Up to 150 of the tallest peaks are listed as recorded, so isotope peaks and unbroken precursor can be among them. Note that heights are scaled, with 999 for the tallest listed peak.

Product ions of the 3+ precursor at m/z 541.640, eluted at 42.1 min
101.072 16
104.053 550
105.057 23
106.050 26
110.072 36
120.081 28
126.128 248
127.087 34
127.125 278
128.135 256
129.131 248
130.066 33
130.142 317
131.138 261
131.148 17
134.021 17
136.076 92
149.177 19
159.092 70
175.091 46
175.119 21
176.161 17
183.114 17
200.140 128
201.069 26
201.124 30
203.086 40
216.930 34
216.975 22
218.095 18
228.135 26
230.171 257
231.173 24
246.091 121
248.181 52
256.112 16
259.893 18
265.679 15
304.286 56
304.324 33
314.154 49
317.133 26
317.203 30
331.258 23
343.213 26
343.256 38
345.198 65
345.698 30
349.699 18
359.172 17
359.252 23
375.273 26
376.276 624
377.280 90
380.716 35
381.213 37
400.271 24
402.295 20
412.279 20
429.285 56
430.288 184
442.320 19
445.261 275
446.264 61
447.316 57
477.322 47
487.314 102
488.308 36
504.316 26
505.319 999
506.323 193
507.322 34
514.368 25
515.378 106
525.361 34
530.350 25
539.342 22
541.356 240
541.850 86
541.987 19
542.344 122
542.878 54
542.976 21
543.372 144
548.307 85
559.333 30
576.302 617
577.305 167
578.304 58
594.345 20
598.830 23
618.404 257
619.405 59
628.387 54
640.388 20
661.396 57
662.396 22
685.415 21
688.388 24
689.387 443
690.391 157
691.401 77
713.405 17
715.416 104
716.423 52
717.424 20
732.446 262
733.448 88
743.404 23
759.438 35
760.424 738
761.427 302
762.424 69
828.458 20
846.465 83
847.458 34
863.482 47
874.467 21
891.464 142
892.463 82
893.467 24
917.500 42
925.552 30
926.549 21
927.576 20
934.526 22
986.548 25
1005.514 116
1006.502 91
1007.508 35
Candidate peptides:
* [TMT6plex]-SQMLAMNIEK[TMT6plex] (99%)
Chemical formula: C64[13C]8H125N15[15N]2O20S2 | Cleavages seen: 9 of 9 | Precursor neutral mass: 1621.898 Da | Residues whose order the peaks leave open: none
Ion assignments: 505.32 y2, 760.42 b5, 376.28 y1, 576.30 b3, 104.05 immonium M, 689.39 b4, 130.14 tag reporter, 761.43 b5 M+1, 127.13 tag reporter, 445.26 b2, 732.45 y4, 131.14 tag reporter, 230.17 cleaved tag, 618.40 y3, 128.14 tag reporter, 126.13 tag reporter, 129.13 tag reporter, 506.32 y2 M+1, 577.31 b3 M+1, 690.39 b4 M+1, 891.46 b6, 200.14 NI-CO internal, 246.09 MN internal, 1005.51 b7, 715.42 y4-NH3, 377.28 y1 M+1, 733.45 y4 M+1, 548.31 a3, 846.47 y5-NH3, 892.46 b6 M+1, 446.26 b2 M+1, 619.41 y3 M+1, 578.30 b3 M+2, 661.40 a4, 716.42 y4-NH3 M+1, 863.48 y5, 175.09 AM-CO internal, 917.50 y6-NH3, 203.09 AM internal, 507.32 y2 M+2, 317.20 b1, 228.14 NI internal, 231.17 cleaved tag M+1, 893.47 b6 M+2, 359.25 y1-NH3, 105.06 immonium M M+1, 743.40 b5-NH3, 934.53 y6, 662.40 a4 M+1, 717.42 y4-NH3 M+2, 218.10 MN-CO internal, 131.15 tag reporter, 101.07 immonium Q

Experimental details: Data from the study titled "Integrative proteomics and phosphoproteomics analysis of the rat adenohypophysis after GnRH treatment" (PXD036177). The sample material stems from Rattus norvegicus. Enzyme used for proteolysis: trypsin. Run on Q Exactive HF, fragmented with HCD.